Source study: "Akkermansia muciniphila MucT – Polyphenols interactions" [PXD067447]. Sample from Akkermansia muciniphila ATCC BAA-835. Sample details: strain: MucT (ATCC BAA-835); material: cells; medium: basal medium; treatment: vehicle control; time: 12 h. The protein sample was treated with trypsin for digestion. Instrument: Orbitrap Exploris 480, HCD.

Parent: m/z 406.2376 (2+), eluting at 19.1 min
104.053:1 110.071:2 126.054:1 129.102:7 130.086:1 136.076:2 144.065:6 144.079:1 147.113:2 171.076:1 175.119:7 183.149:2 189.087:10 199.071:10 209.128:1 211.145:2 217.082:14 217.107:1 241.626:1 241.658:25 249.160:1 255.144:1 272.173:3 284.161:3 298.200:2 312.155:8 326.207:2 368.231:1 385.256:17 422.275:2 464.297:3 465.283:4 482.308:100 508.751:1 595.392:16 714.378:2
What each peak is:
y1: 175.119
internal LP-CO: 183.149
a2: 189.087
b2-H2O: 199.071
internal LP: 211.145
b2: 217.082
y4^2: 241.658
y5^2: 298.200
b3-H2O: 312.155
y3-NH3: 368.231
y3: 385.256
y4-H2O: 464.297
y4-NH3: 465.283
y4: 482.308
y5: 595.392
First choice: DTLPPIR (firm)
Monoisotopic mass: 810.4600 Da
Error: +0.9 ppm
Matched intensity: 83%
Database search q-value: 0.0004
Protein: Thioredoxin domain (Amuc_1841, B2UN47)
Protein positions: 253-259
Organism: Akkermansia muciniphila
Observed mass: 810.461 Da
Residues the ladder does not order: D1-T2, P5-I6